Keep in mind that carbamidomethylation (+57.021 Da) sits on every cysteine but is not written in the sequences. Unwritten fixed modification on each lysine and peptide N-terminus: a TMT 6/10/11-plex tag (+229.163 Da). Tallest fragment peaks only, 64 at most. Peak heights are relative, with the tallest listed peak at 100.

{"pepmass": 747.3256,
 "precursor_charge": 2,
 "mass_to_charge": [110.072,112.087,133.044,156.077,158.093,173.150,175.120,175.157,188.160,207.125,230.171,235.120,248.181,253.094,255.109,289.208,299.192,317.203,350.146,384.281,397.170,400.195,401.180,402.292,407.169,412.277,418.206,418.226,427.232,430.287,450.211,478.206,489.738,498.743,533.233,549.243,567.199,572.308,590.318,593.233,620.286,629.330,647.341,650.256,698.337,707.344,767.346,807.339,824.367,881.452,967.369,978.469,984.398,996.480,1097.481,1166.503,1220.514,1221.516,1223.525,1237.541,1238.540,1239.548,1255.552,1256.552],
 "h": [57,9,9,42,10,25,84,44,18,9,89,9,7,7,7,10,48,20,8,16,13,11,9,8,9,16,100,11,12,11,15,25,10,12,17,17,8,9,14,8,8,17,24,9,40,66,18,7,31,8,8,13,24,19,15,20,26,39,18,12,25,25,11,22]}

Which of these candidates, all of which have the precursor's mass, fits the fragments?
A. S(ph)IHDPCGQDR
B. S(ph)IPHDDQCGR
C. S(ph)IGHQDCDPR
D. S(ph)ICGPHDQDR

Answer: D
Matched b and y fragment ions: 6 for A, 5 for B, 5 for C and 9 for D.

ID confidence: 0.99
Fragment ions: 175.120 (y1 +R), 418.206 (y3 +QD), 533.233 (y4 +D), 767.346 (y6 +PH), 984.398 (y8 +CG), 1097.481 (y9 +I), 549.243 (y9²⁺), 397.170 (b1 +S(ph)), 824.367 (b5), 158.093 (y1-NH3), 400.195 (y3-H2O), 401.180 (y3-NH3), 807.339 (y7-NH3), 967.369 (y8-NH3), 412.277 (b2-H3PO4), 572.308 (b3-H3PO4), 629.330 (b4-H3PO4), 978.469 (b7-H3PO4), 489.738 (b7-H3PO4²⁺), 698.337 (prec-H3PO4²⁺), 207.125 (PH-CO internal), 235.120 (PH internal), 253.094 (HD internal), 350.146 (PHD internal), 407.169 (GPHD internal), 478.206 (PHDQ internal), 593.233 (PHDQD internal), 110.072 (imm H), 112.087 (imm R-NH3), 133.044 (imm C(cam)), 230.171 (intact tag)